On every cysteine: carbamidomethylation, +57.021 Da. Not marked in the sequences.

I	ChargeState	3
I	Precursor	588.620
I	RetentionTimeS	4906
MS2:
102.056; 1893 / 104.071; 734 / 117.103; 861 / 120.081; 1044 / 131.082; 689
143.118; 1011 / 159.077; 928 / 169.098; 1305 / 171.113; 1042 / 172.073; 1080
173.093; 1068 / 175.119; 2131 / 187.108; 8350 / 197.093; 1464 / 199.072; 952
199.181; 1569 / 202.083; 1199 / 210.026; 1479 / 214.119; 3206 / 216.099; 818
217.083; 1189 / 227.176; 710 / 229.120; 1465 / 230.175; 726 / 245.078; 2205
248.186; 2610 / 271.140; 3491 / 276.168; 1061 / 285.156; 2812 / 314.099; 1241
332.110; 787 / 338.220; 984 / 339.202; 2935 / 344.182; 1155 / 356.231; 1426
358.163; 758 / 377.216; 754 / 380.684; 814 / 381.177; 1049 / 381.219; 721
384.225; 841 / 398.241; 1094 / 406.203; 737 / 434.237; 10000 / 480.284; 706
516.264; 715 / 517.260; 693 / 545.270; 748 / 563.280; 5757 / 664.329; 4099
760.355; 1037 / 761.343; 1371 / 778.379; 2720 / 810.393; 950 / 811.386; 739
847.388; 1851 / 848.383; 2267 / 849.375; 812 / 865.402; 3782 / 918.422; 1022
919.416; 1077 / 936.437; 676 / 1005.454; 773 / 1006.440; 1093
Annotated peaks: 102.06 = Imm-E, 131.08 = internal SA-CO, 143.12 = internal GL-CO, 159.08 = internal SA, 171.11 = internal GL, 172.07 = internal NG, 175.12 = y1+, 197.09 = b2-NH3+, 199.07 = internal ES-H2O, 199.18 = internal LL-CO, 202.08 = internal SN, 214.12 = b2+, 216.10 = internal NT, 217.08 = internal ES, 227.18 = internal LL, 229.12 = internal LD, 245.08 = internal DE, 271.14 = b3+, 276.17 = y2+, 285.16 = internal NGL, 314.10 = internal DES-H2O, 332.11 = internal DES, 356.23 = a4+, 358.16 = internal LDE, 377.22 = y3+, 380.68 = y7-H2O++, 381.18 = y7-NH3++, 384.23 = b4+, 398.24 = internal NGLL, 434.24 = y4+, 480.28 = b5-NH3+, 545.27 = y5-H2O+, 563.28 = y5+, 664.33 = y6+, 760.36 = y7-H2O+, 761.34 = y7-NH3+, 810.39 = b8-H2O+, 811.39 = b8-NH3+, 847.39 = y8-H2O+, 848.38 = y8-NH3+, 865.40 = y8+, 918.42 = y9-H2O+, 919.42 = y9-NH3+, 936.44 = y9+, 1005.45 = y10-H2O+, 1006.44 = y10-NH3+
Proposed sequence: VNGLLDESASNTEGTTR
Confidence: 0.99
Mods: none
Elemental formula: C70H118N22O31
Theoretical neutral mass: 1762.8333 Da
Bond coverage: 11 of 16
Neutral mass: 1762.838 Da

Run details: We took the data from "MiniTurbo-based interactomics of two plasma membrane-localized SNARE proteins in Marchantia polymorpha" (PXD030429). The sample under study is from Marchantia polymorpha. Proteolytic enzyme: trypsin. Instrument used: Q Exactive. Fragmentation used: HCD.